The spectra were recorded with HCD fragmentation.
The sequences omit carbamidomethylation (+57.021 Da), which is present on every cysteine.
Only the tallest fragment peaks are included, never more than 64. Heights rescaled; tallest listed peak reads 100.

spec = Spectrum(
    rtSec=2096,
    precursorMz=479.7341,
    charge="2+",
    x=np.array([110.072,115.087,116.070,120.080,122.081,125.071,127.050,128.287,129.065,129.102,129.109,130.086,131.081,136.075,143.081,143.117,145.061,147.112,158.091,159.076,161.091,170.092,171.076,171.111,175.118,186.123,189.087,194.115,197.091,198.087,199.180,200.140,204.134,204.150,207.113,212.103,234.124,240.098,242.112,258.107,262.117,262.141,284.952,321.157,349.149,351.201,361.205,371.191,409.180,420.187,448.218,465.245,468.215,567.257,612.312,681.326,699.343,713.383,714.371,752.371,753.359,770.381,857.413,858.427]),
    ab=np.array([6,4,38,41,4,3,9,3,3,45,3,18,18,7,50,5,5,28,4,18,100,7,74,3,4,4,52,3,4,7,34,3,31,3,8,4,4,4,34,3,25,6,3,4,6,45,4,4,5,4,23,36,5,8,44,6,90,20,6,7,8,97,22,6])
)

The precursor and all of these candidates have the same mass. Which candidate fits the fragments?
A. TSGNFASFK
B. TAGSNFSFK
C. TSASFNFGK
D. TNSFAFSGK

C; TSASFNFGK. Series b and y, matched ions: 4 for A, 2 for B, 9 for C and 3 for D.

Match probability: 0.99
What each peak is:
147.112 y1 +K
204.134 y2 +G
351.201 y3 +F
465.245 y4 +N
612.312 y5 +F
699.343 y6 +S
770.381 y7 +A
857.413 y8 +S
189.087 b2 +TS
129.102 y1-H2O
130.086 y1-NH3
186.123 y2-H2O
448.218 y4-NH3
752.371 y7-H2O
753.359 y7-NH3
171.076 b2-H2O
242.112 b3-H2O
161.091 a2
131.081 internal SA-CO
159.076 internal SA
234.124 internal FN-CO
262.117 internal FN
349.149 internal SFN
420.187 internal ASFN
120.080 immonium F